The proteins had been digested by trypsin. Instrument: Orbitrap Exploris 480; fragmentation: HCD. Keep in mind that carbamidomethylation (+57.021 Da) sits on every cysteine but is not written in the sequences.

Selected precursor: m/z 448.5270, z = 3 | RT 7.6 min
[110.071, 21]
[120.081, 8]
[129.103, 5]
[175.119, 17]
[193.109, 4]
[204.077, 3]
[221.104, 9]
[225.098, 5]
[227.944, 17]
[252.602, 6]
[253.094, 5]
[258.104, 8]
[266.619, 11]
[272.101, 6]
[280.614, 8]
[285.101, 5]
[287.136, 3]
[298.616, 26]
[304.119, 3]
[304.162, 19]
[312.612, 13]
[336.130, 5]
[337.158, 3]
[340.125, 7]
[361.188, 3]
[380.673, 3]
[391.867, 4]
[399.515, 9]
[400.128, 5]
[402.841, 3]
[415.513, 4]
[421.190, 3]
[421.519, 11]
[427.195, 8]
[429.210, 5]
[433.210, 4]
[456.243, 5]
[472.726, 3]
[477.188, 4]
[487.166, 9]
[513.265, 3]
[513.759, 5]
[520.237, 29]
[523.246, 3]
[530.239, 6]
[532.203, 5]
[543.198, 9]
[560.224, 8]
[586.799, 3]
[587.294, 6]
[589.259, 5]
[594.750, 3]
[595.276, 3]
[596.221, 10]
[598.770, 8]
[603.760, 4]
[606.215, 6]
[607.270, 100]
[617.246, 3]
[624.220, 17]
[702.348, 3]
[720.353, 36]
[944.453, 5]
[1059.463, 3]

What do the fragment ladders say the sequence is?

Precursor neutral mass is 1342.559 Da (m/z 448.5270, charge state 3+).

The y-ion series, read from the C-terminus, with a start of 19.018 (water plus a proton):
y1 175.119: +156.101 = R
y2 304.162: +129.043 = E
y3 433.210: +129.048 = E
y4 520.237: +87.027 = S
y5 607.270: +87.033 = S
y6 720.353: +113.083 = L/I
y8 944.453: +224.100 = possibly H + S (order not shown)
y9 1059.463: +115.010 = D
What remains between the final y ion and the whole peptide (MH+)? 284.10 = possibly H + M(+15.99) (order not shown)

The b series goes from the N-terminus, and its starting value is a proton (1.007):
b2 285.101: +284.094 = possibly H + M(+15.99) (order not shown)
b3 400.128: +115.027 = D
b4 487.166: +87.038 = S
b5 624.220: +137.054 = H

Result: [284.094 Da]DSHLSSEER, incomplete where a mass is shown. I and L are not distinguished.

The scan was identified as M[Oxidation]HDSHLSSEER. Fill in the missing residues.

M[Oxidation]H weighs 284.094, for the gap of 284.094.
Peptide mass: 1342.557 Da (calculated).

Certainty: confident
Peak labels: y1 (175.119); y2 (304.162); y3 (433.210); y4 (520.237); y5 (607.270); y6 (720.353); y7^2+ (429.210); y8 (944.453); y8^2+ (472.726); y9 (1059.463); y9^2+ (530.239); y10^2+ (598.770); y10^3+ (399.515); b2 (285.101); b3 (400.128); b4 (487.166); b5 (624.220); b5^2+ (312.612); y2-NH3 (287.136); y5-H2O (589.259); y6-H2O (702.348); b2-CH4SO (221.104); b3-CH4SO (336.130); b5-CH4SO (560.224); b5-H2O (606.215); parent-CH4SO^3+ (427.195); internal-SH (225.098); internal-HD (253.094); internal-HDS (340.125); internal-HDSH (477.188); immonium H (110.071)